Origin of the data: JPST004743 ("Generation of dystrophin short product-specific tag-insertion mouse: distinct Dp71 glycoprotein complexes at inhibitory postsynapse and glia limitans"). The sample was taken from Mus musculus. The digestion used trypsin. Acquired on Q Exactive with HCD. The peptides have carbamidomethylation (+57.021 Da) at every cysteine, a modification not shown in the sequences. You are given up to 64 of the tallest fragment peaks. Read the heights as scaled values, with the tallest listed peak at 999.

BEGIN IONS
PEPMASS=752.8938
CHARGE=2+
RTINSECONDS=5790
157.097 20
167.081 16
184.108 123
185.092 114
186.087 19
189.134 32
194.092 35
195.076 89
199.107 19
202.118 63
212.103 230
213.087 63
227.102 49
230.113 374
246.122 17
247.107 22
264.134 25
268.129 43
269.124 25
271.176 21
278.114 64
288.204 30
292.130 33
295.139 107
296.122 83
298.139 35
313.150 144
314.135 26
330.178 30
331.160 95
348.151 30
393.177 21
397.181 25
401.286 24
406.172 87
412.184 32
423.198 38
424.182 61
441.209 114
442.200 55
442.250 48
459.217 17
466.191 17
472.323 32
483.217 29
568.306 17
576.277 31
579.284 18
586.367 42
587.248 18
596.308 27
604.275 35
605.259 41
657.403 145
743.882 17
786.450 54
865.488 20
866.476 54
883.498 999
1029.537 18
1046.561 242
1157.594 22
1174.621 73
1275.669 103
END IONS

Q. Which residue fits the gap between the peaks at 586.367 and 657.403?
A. Observed difference: 71.036. Matching residue: alanine (A). Residue mass: 71.037.

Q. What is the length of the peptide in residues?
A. The peptide is 13 residues long.

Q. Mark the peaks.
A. 189.134 -> y1 +R[+14.0157] | 288.204 -> y2 +V | 401.286 -> y3 +L | 472.323 -> y4 +A | 586.367 -> y5 +N | 657.403 -> y6 +A | 786.450 -> y7 +E | 883.498 -> y8 +P | 442.250 -> y8^2 | 1046.561 -> y9 +Y | 1174.621 -> y10 +Q | 1275.669 -> y11 +T | 230.113 -> b2 +QT | 331.160 -> b3 +T | 459.217 -> b4 +Q | 271.176 -> y2-17 | 865.488 -> y8-18 | 866.476 -> y8-17 | 1029.537 -> y9-17 | 1157.594 -> y10-17 | 212.103 -> b2-18 | 213.087 -> b2-17 | 313.150 -> b3-18 | 314.135 -> b3-17 | 441.209 -> b4-18 | 604.275 -> b5-18 | 605.259 -> b5-17 | 202.118 -> a2 | 743.882 -> parent-18^2 | 186.087 -> internal AN | 199.107 -> internal PE-28 | 227.102 -> internal PE | 264.134 -> internal QY-28 | 292.130 -> internal QY | 298.139 -> internal PEA | 393.177 -> internal TQY | 412.184 -> internal PEAN | 483.217 -> internal PEANA

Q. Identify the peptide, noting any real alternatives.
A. QTTQYPEANALVR[+14.0157]
Confidence: fairly confident